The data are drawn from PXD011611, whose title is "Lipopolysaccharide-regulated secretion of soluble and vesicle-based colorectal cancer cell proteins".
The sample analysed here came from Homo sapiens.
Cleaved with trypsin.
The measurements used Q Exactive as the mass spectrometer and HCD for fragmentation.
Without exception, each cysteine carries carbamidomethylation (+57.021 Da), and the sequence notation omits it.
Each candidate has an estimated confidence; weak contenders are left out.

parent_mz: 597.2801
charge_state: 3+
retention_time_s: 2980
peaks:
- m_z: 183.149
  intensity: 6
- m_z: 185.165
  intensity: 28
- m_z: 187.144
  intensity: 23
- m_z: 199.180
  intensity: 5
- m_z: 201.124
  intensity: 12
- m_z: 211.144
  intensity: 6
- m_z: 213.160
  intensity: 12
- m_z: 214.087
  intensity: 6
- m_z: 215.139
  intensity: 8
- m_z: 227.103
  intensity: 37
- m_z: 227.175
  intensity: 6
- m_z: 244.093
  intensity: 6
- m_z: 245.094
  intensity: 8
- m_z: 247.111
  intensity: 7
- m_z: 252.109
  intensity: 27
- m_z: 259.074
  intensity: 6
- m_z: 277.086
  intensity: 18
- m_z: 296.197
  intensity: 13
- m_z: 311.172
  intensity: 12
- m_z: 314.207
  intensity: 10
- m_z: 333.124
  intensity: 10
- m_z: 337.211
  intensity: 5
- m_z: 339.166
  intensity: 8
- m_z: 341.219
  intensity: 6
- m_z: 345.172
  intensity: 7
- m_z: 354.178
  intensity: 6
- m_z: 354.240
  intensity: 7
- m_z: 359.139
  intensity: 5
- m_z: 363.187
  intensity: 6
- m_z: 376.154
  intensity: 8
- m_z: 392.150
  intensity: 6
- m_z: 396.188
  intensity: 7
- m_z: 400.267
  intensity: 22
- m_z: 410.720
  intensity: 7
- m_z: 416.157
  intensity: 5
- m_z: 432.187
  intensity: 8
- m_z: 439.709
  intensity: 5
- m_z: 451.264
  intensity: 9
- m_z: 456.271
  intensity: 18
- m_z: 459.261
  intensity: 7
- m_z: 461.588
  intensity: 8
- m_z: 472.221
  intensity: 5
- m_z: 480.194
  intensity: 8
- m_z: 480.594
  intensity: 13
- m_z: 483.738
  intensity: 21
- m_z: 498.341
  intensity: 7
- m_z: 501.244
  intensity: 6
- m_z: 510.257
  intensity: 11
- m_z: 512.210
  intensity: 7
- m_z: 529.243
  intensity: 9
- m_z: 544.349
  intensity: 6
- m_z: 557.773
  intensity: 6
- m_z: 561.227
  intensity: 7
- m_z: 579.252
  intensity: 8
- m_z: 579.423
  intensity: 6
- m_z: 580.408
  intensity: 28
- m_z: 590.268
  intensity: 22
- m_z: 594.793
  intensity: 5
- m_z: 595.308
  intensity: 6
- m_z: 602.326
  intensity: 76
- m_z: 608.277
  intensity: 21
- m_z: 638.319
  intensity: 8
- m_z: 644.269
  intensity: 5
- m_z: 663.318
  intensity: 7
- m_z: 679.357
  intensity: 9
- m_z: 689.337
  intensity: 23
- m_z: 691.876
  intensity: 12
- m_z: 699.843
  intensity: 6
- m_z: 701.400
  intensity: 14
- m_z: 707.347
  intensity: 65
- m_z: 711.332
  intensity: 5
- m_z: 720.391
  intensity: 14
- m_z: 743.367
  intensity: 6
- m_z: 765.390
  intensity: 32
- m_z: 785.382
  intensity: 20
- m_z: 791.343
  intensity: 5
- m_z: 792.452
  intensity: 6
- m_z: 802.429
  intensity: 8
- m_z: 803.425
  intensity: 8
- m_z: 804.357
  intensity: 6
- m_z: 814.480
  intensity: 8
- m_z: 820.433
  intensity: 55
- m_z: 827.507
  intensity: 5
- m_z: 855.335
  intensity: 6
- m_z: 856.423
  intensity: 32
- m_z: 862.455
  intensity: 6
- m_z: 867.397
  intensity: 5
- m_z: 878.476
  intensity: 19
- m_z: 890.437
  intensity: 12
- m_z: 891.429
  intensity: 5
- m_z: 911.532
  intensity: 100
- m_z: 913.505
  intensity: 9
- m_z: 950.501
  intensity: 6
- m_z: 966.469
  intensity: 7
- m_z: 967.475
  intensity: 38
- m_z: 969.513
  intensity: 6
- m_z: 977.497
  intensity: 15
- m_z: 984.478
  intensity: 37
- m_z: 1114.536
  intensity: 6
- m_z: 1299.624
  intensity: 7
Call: HNPTGTVLFM[Oxidation]GQVM[Oxidation]EP
Match probability: 90%
Mods: oxidation on M10 and oxidation on M14 | Formula: C77H120N20O25S2 | Calculated monoisotopic mass: 1788.8175 Da | Mass error: +0.5 ppm | Bond coverage: 7 of 15 | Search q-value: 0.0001 | From protein: Plasminogen activator inhibitor 1 (SERPINE1, P05121) | Position in protein: 387-402 | Observed mass: 1788.818 Da | Stretches of unproven order: H1-N2, P3-T6, F9-M10, G11-Q12, M14-P16
Labelled peaks: 707.347 b7, 820.433 b8, 227.103 y2-H2O, 252.109 b2, 689.337 b7-H2O, 590.268 b6-H2O, 608.277 b6, 333.124 int(M[Oxidation]GQ), 679.357 a7, 480.194 int(FM[Oxidation]GQ), 376.154 int(VM[Oxidation]E), 802.429 b8-H2O, 345.172 b7-H2O^2, 410.720 b8^2, 1299.624 b12, 392.150 y3, 699.843 b13^2, 557.773 b10^2, 1114.536 b10, 354.178 b7^2
Probably mixed in: LSILYPATTGR (2+), giving 201.124 b2, 314.207 b3, 602.326 y6, 765.390 y7, 878.476 y8